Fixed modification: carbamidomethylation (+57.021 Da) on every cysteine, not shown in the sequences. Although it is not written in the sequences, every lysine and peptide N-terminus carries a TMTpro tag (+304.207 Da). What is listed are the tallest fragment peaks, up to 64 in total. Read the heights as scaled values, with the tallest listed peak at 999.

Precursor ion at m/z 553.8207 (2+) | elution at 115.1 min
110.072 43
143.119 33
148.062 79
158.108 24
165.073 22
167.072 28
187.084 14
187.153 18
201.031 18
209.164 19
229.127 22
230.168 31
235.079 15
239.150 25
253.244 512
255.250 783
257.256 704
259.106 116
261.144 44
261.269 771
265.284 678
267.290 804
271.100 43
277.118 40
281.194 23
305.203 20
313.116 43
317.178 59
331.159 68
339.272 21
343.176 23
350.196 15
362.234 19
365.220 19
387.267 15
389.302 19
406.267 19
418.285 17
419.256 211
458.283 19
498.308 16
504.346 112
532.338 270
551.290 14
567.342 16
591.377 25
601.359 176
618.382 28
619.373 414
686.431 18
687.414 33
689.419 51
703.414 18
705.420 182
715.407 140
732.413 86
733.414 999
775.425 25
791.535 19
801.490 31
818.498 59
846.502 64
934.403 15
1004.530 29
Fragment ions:
mz,ion
148.062,y1 +E
261.144,y2 +L
362.234,b1 +G
419.256,b2 +G
532.338,b3 +I
619.373,b4 +S
733.414,b5 +N
846.502,b6 +I
601.359,b4-18
715.407,b5-18
504.346,a3
591.377,a4
705.420,a5
818.498,a6
Peptide: GGISNILE
Match confidence: 99%
Modifications: only the fixed ones | Precursor mass error: -3.2 ppm | Bond coverage: 7 of 7 | Precursor neutral mass: 1105.627 Da | Termini: one end was not made by the enzyme

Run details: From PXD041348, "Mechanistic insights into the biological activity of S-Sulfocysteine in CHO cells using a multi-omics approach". The sample was sourced from Cricetulus griseus. Experimental condition: run type: fraction series; strain: CHO-K1 GS; material: cells; extract: tryptic peptides, high pH reversed-phase fraction; fraction: fraction 2. The peptides come from proteins digested with trypsin. The spectra were recorded on timsTOF Pro.